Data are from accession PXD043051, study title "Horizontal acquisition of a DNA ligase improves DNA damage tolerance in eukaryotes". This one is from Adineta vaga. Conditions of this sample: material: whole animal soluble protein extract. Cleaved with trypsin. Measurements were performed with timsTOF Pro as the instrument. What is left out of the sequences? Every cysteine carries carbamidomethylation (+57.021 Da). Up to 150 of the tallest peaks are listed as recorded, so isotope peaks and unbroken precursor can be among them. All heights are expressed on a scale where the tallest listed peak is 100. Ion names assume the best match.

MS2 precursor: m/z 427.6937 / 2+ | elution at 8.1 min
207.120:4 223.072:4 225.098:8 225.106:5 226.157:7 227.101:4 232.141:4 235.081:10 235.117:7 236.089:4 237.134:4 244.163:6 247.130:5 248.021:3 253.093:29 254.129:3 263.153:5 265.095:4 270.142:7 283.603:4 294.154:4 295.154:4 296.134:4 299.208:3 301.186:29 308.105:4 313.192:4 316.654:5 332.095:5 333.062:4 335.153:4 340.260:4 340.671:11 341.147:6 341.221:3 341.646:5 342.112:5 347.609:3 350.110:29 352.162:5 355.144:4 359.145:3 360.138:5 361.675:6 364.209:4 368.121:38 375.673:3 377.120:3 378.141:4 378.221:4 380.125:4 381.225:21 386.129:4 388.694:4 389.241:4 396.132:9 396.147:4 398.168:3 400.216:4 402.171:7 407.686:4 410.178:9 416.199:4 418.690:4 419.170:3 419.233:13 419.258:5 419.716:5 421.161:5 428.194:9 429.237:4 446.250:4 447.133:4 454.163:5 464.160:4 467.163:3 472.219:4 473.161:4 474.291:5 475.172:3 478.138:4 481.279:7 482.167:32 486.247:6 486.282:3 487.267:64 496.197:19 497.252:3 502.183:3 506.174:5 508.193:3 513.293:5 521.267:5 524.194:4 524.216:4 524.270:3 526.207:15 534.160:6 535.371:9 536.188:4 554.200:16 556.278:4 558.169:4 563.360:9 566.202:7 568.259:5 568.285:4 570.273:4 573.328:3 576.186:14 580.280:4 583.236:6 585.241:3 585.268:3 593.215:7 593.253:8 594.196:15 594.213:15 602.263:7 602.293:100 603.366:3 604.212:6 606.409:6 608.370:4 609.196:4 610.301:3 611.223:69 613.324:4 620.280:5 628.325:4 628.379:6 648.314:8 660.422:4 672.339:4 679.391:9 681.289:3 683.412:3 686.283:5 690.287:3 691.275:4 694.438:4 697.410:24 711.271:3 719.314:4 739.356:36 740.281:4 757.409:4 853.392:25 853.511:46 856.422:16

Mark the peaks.
244.163 [y2], 301.186 [y3], 487.267 [y4], 602.293 [y5], 739.356 [y6], 253.093 [b2], 368.121 [b3], 554.200 [b4], 611.223 [b5], 226.157 [y2-H2O], 585.268 [y5-NH3], 235.081 [b2-H2O], 350.110 [b3-H2O], 536.188 [b4-H2O], 593.215 [b5-H2O], 225.098 [a2], 526.207 [a4], 418.690 [p-H2O(2+)], 496.197 [int(HDWG)]

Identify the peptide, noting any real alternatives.
DHDWGPK - 0.99